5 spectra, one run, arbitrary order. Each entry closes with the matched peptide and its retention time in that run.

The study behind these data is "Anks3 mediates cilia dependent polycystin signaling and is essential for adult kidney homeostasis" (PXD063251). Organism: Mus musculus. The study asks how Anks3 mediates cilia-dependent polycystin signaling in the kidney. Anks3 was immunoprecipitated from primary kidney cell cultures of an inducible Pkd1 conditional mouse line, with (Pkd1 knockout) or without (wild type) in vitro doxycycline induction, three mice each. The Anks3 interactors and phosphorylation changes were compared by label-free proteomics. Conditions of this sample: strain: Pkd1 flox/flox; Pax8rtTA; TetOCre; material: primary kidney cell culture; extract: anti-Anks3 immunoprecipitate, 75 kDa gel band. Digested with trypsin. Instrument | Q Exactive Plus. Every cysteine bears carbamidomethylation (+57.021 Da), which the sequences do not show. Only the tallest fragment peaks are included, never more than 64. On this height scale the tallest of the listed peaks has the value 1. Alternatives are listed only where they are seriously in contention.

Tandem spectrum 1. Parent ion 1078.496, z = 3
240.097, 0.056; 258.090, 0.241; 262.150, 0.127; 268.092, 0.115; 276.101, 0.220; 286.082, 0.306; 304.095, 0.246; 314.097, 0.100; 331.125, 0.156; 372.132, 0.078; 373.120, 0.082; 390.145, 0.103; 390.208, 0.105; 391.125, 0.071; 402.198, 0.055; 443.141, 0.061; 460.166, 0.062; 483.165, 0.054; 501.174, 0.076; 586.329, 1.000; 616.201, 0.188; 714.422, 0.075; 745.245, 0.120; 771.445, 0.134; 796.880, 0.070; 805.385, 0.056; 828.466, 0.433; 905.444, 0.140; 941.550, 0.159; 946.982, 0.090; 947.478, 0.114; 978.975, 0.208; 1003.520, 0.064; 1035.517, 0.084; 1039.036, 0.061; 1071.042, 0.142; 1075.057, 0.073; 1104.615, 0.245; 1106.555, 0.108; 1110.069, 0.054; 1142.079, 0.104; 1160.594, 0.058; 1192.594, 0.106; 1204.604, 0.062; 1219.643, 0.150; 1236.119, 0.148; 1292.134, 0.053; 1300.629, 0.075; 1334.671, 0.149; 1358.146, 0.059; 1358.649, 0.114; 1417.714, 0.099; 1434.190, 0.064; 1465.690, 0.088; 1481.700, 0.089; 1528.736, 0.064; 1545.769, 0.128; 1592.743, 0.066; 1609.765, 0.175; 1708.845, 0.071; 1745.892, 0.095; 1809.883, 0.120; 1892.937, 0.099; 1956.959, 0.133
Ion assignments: 262.150 y2, 390.208 y3, 586.329 y5, 714.422 y6, 771.445 y7, 828.466 y8, 941.550 y9, 1104.615 y10, 1219.643 y11, 1334.671 y12, 1481.700 y13, 1609.765 y14, 805.385 y14(2+), 1708.845 y15, 1809.883 y16, 905.444 y16(2+), 1956.959 y17, 978.975 y17(2+), 1035.517 y18(2+), 1071.042 y19(2+), 1106.555 y20(2+), 1142.079 y21(2+), 1192.594 y22(2+), 1236.119 y23(2+), 1300.629 y24(2+), 1358.146 y25(2+), 1465.690 y27(2+), 304.095 b2, 391.125 b3, 1545.769 y14-CH4SO, 1592.743 y14-NH3, 796.880 y14-NH3(2+), 1892.937 y17-CH4SO, 946.982 y17-CH4SO(2+), 1003.520 y18-CH4SO(2+), 1039.036 y19-CH4SO(2+), 1110.069 y21-CH4SO(2+), 1160.594 y22-CH4SO(2+), 1292.134 y24-NH3(2+), 286.082 b2-H2O, 373.120 b3-H2O, 501.174 b4-H2O, 616.201 b5-H2O, 745.245 b6-H2O, 276.101 a2, 331.125 internal SQD, 460.166 internal SQDE, 947.478 y17-CH4SO(2+) isotope, 1358.649 y25(2+) isotope
Candidate: E[Methyl]CSQDESTAAAIFTVQM[Oxidation]DDYLGGKPVQSR (fairly confident, 90%)
Retention time: 117.0 min

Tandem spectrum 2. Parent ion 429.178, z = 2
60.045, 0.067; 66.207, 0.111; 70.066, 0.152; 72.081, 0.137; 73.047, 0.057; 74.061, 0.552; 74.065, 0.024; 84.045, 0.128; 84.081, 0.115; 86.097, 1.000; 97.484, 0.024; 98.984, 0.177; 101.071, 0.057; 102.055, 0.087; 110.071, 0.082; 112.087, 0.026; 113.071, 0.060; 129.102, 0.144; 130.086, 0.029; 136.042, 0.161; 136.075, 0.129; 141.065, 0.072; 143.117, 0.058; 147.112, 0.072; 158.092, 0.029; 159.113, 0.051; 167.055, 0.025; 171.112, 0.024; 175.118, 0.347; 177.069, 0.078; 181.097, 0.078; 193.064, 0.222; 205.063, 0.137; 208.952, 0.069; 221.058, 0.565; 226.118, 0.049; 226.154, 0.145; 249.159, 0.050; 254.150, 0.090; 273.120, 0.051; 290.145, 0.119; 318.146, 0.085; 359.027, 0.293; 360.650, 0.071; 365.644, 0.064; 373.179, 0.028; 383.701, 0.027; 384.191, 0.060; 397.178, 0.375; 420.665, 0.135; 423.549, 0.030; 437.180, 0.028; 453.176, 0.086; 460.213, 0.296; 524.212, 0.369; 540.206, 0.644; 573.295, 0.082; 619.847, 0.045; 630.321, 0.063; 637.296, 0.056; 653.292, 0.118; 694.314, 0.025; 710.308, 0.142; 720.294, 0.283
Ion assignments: 175.118 y1, 290.145 y2, 453.176 y3, 540.206 y4, 653.292 y5, 710.308 y6, 205.063 b2, 318.146 b3, 158.092 y1-NH3, 273.120 y2-NH3, 141.065 b2-CH4SO, 254.150 b3-CH4SO, 177.069 a2, 397.178 parent-CH4SO(2+), 420.665 parent-NH3(2+), 60.045 imm S, 86.097 imm L/I, 112.087 imm R-NH3
Candidate: M[Oxidation]GLSM[Dioxidation]DR (fairly confident, 90%)
Retention time: 24.8 min

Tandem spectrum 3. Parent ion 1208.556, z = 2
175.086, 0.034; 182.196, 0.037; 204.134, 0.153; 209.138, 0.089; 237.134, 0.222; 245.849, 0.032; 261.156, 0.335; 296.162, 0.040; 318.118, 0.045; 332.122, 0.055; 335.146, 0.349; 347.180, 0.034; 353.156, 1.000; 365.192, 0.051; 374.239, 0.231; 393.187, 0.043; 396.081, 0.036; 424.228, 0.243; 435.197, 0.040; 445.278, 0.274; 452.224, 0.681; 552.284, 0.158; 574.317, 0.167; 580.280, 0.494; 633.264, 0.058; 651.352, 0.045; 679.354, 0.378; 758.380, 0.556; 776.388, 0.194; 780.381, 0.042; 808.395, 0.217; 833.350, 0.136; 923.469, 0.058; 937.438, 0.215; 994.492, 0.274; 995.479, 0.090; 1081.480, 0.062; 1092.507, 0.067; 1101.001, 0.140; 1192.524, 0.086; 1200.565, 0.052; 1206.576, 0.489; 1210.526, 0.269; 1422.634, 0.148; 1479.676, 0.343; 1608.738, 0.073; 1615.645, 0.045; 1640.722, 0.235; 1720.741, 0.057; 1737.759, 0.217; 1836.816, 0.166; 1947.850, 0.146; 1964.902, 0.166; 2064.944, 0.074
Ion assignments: 204.134 y2, 261.156 y3, 374.239 y4, 445.278 y5, 574.317 y6, 776.388 y7, 923.469 y8, 994.492 y9, 1206.576 y11, 1479.676 y14, 1608.738 y15, 1737.759 y16, 1836.816 y17, 1964.902 y18, 1101.001 y20(2+), 353.156 b3, 452.224 b4, 580.280 b5, 679.354 b6, 808.395 b7, 937.438 b8, 1081.480 b10, 1210.526 b11, 1422.634 b13, 1640.722 b15, 758.380 y7-H2O, 1092.507 y10-NH3, 1720.741 y16-NH3, 1947.850 y18-NH3, 335.146 b3-H2O, 435.197 b4-NH3, 1192.524 b11-H2O, 424.228 a4, 552.284 a5, 651.352 a6, 209.138 internal HV-CO, 237.134 internal HV, 332.122 internal W[Oxidation]E, 365.192 internal QHV, 633.264 internal PDAFW[Oxidation]
Candidate: SQHVQVEEGSEPDAFW[Oxidation]EALGGK (fairly confident, 90%)
Retention time: 85.5 min

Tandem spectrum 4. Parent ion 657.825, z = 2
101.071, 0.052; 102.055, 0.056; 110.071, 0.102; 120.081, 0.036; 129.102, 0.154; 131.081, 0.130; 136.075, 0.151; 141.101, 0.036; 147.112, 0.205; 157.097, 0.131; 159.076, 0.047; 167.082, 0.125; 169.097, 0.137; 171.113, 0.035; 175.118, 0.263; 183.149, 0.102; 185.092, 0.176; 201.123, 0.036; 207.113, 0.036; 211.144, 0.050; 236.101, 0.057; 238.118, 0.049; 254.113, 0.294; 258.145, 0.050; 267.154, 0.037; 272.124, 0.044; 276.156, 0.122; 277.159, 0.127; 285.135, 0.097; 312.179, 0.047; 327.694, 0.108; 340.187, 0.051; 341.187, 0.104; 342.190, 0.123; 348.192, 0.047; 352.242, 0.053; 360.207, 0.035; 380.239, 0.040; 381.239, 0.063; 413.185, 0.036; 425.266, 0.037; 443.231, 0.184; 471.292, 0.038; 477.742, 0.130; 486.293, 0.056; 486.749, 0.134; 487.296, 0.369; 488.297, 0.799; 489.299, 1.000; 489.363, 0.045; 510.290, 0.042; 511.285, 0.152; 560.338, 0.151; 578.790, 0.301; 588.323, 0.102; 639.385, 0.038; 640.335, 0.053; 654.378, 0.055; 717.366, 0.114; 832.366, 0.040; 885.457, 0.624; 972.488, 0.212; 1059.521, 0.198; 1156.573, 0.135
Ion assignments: 175.118 y1, 312.179 y2, 425.266 y3, 588.323 y4, 717.366 y5, 885.457 y7, 443.231 y7(2+), 972.488 y8, 486.749 y8(2+), 1059.521 y9, 1156.573 y10, 578.790 y10(2+), 159.076 b2, 477.742 y8-H2O(2+), 238.118 b3-H2O, 131.081 a2, 254.113 internal PSS-H2O, 272.124 internal PSS, 102.055 imm E, 110.071 imm H, 136.075 imm Y
Candidate: SAPSSPAEYIHR (confident, 99%)
Retention time: 53.5 min

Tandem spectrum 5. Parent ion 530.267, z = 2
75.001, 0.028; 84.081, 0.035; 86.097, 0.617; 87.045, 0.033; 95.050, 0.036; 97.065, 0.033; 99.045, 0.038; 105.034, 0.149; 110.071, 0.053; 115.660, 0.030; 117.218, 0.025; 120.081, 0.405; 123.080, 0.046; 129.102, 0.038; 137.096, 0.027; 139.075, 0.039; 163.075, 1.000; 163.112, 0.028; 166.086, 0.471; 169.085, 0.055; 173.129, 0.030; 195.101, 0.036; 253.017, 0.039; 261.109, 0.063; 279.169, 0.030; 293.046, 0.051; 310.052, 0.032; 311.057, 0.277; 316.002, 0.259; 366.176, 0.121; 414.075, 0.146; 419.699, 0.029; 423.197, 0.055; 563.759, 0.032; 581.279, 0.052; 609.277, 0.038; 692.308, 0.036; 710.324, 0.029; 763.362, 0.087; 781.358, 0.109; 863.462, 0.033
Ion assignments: 166.086 y1, 279.169 y2, 366.176 b3, 423.197 b4, 609.277 b5, 710.324 b6, 781.358 b7, 692.308 b6-H2O, 581.279 a5, 86.097 imm L/I, 110.071 imm H, 120.081 imm F
Candidate: DIHGWTALF (confident, 99%)
Retention time: 147.2 min